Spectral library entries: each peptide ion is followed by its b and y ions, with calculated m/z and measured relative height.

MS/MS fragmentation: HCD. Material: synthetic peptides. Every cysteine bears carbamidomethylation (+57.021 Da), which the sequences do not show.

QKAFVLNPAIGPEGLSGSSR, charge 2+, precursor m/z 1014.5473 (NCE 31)
175.119	65	y1
257.161	51	b2
328.198	117	b3
406.204	25	y4
475.266	29	b4
493.237	54	y5
574.335	66	b5
614.320	15	y13++
663.342	109	y7
687.419	92	b6
801.462	135	b7
886.471	47	y18++
889.437	111	y9
946.459	600	y10
1059.543	133	y11
1082.636	66	b10
1130.580	90	y12
1227.633	999	y13
1341.676	344	y14
1454.760	226	y15
1553.828	67	y16
1771.934	23	y18

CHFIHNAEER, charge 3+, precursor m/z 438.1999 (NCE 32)
175.119	385	y1
298.097	611	b2
304.162	533	y2
348.158	251	b5++
378.175	506	y6++
405.179	230	b6++
433.204	401	y3
434.717	103	y7++
440.698	65	b7++
445.165	685	b3
504.241	667	y4
508.251	124	y8++
558.249	263	b4
576.781	92	y9++
618.284	999	y5
695.308	102	b5
755.343	292	y6
868.427	73	y7

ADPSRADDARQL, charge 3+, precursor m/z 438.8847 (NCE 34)
132.102	23	y1
187.071	192	b2
260.160	17	y2
264.132	45	b5++
416.262	24	y3
472.749	38	y8++
487.299	333	y4
516.265	516	y9++
527.257	73	b5
528.247	12	b10++
564.791	999	y10++
602.326	78	y5
622.305	21	y11++
713.321	22	b7
717.353	17	y6
788.390	53	y7

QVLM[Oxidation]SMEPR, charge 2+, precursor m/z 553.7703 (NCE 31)
175.119	183	y1
228.134	229	b2
272.172	999	y2
341.218	136	b3
383.665	102	y6++
401.214	170	y3
440.207	175	y7++
532.255	188	y4
619.287	873	y5
766.322	495	y6
879.406	792	y7
978.475	95	y8

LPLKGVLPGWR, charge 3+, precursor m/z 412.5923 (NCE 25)
175.119	25	y1
211.144	72	b2
226.665	1	b4++
255.176	1	b5++
258.140	678	y4++
304.710	78	b6++
314.682	25	y5++
324.228	10	b3
361.198	28	y2
361.252	47	b7++
409.779	4	b8++
418.220	190	y3
452.323	20	b4
456.774	111	y8++
509.345	18	b5
513.316	69	y9++
515.273	999	y4
561.843	369	y10++
608.413	269	b6
628.357	42	y5
721.497	121	b7
727.425	11	y6
784.446	90	y7
912.541	28	y8
1025.625	3	y9

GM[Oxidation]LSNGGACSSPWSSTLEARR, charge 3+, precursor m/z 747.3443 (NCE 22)
175.119	23	y1
201.632	13	y3++
205.064	942	b2
266.154	14	y4++
318.148	430	b3
322.696	11	y5++
405.180	283	b4
416.735	22	y7++
460.251	33	y8++
519.223	95	b5
553.291	16	y9++
576.245	63	b6
601.817	130	y10++
645.333	120	y11++
688.849	183	y12++
704.303	39	b8
768.865	447	y13++
804.383	259	y14++
832.894	411	y15++
861.405	825	y16++
918.426	766	y17++
961.942	999	y18++
1018.484	570	y19++

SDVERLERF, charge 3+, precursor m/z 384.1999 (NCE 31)
166.086	78	y1
203.066	106	b2
226.119	23	y3++
322.187	96	y2
360.711	176	y5++
425.233	298	y6++
451.230	68	y3
474.767	999	y7++
532.280	651	y8++
564.314	145	y4

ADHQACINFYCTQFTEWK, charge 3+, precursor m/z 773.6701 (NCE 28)
147.113	166	y1
262.117	31	b5++
324.130	18	b3
333.192	325	y2
342.132	96	b6++
398.674	71	b7++
452.189	145	b4
455.695	294	b8++
462.235	123	y3
523.226	187	b5
529.230	546	b9++
550.247	135	y8++
563.282	488	y4
610.761	32	b10++
631.779	95	y9++
683.257	382	b6
705.313	80	y10++
710.351	399	y5
796.341	314	b7
838.409	254	y6
910.384	563	b8
939.457	625	y7
1057.452	564	b9
1099.488	999	y8
1220.515	157	b10
1262.551	420	y9
1380.546	24	b11
1523.662	28	y11

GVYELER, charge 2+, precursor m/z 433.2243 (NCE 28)
157.097	171	b2
175.119	148	y1
304.162	73	y2
320.160	59	b3
355.179	299	y5++
417.246	350	y3
546.288	423	y4
709.352	999	y5

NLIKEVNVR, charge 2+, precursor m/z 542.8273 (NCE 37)
175.119	190	y1
228.134	713	b2
274.187	42	y2
341.218	149	b3
372.722	222	y6++
388.230	82	y3
429.264	88	y7++
485.806	32	y8++
487.299	370	y4
616.341	667	y5
697.424	5	b6
744.436	999	y6
811.467	5	b7
857.520	509	y7
970.604	12	y8

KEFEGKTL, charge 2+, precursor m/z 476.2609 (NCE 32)
132.102	567	y1
233.150	999	y2
258.145	326	b2
410.714	458	b7++
418.266	435	y4
591.277	705	b5
694.377	752	y6
719.372	906	b6
823.420	476	y7

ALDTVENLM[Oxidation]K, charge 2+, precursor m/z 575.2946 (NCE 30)
147.113	428	y1
185.128	799	b2
294.148	161	y2
300.155	374	b3
401.203	173	b4
407.232	91	y3
521.275	200	y4
539.776	90	y9++
629.314	62	b6
650.318	650	y5
749.386	528	y6
850.434	407	y7
965.461	999	y8

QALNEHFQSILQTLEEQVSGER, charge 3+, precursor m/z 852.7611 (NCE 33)
175.119	167	y1
200.103	91	b2
304.162	29	y2
313.187	77	b3
361.183	229	y3
420.704	26	b7++
427.230	13	b4
448.215	559	y4
484.733	37	b8++
523.759	15	y9++
528.249	226	b9++
547.283	333	y5
556.273	18	b5
574.283	11	y10++
584.791	101	b10++
641.333	85	b11++
675.342	400	y6
693.331	59	b6
705.362	44	b12++
755.886	55	b13++
804.385	580	y7
840.400	99	b7
933.427	999	y8
941.471	27	b16++
968.458	98	b8
1046.511	450	y9
1055.490	125	b9
1122.548	19	y19++
1147.559	542	y10
1168.575	163	b10
1179.090	14	y20++
1275.618	268	y11
1281.659	146	b11
1388.702	127	y12
1409.717	39	b12
1510.765	12	b13
1588.818	22	y14

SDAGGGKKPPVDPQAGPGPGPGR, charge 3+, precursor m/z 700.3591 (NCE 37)
203.066	573	b2
319.174	135	y7++
483.267	218	y5
495.759	362	y11++
497.769	131	b11++
540.289	316	y6
555.283	342	b12++
637.342	708	y7
694.363	999	y8
699.860	287	y15++
701.358	241	b8
765.400	927	y9
893.459	108	y10
990.512	971	y11
1109.559	187	b12
1398.712	154	y15